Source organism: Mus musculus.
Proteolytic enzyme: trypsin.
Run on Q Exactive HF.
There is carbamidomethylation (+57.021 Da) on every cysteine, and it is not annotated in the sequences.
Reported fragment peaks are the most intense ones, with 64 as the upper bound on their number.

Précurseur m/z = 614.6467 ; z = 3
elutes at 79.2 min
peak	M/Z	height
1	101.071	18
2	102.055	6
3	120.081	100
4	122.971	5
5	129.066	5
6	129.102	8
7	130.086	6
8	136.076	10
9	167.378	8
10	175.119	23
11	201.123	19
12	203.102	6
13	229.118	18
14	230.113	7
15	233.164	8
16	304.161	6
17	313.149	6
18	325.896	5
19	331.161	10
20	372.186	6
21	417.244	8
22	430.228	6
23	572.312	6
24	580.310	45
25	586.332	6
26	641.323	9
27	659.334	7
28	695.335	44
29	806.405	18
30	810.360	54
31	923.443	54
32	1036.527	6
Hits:
* TTQVTQFILDN[Deamidated]YIER | 0.99
Modified residues: deamidation on N11
Mass error: -1.3 ppm
Bond coverage: 12 of 14
Protein match: ATP-dependent DNA/RNA helicase DHX36 (Dhx36, Q8VHK9)
Protein positions: 230-244
Organism: Mus musculus
Observed mass: 1840.918 Da
Order not shown by the fragments: T5-Q6
Matched peaks:
120.081	imm F
923.443	y7
810.360	y6
580.310	y4
695.335	y5
175.119	y1
201.123	VT internal
229.118	LD internal
806.405	b7
101.071	imm Q
136.076	imm Y
331.161	b3
641.323	b6-18
417.244	y3
659.334	b6
230.113	TQ internal
203.102	b2
102.055	imm E
1036.527	y8
313.149	b3-18
304.161	y2
430.228	b4